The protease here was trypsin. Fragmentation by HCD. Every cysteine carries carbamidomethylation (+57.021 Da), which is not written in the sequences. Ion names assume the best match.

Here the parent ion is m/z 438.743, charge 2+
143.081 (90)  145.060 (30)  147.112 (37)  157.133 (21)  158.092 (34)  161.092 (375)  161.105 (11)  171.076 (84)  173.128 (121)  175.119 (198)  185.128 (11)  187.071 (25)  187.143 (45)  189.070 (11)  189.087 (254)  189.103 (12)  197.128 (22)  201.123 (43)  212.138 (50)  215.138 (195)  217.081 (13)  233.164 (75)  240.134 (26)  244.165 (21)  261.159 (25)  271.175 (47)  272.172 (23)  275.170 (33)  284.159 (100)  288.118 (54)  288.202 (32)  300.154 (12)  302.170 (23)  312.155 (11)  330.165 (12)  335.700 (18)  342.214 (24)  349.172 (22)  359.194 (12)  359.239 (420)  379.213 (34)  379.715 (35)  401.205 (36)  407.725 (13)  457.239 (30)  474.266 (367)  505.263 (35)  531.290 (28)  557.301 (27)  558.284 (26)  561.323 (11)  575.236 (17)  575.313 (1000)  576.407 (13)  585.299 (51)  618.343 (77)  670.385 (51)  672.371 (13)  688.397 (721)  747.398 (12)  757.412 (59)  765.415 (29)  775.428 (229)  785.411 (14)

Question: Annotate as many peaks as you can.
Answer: y1 = 175.119; y2 = 288.202; y3 = 359.239; y4 = 474.266; y5 = 575.313; y6 = 688.397; y7 = 775.428; b2 = 189.087; b3 = 302.170; y1-NH3 = 158.092; y2-NH3 = 271.175; y3-NH3 = 342.214; y4-NH3 = 457.239; y5-H2O = 557.301; y5-NH3 = 558.284; y6-H2O = 670.385; y6-H2O++ = 335.700; y7-H2O = 757.412; y7-H2O++ = 379.213; b2-H2O = 171.076; b3-H2O = 284.159; a2 = 161.092; int(AL-CO) = 157.133; int(SL-CO) = 173.128; int(AL) = 185.128; int(DA) = 187.071; int(LT-CO) = 187.143; int(LT-H2O) = 197.128; int(SL) = 201.123; int(LT) = 215.138; int(TD) = 217.081; int(TDA) = 288.118; int(DAL) = 300.154; int(LTD-H2O) = 312.155; int(LTD) = 330.165; int(LTDA) = 401.205

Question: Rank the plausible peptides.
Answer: TSLTDALR, 99%

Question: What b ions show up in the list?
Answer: b2 and b3.

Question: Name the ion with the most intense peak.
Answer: m/z 575.313 = y5; the last 5 residues (TDALR), charge 1+.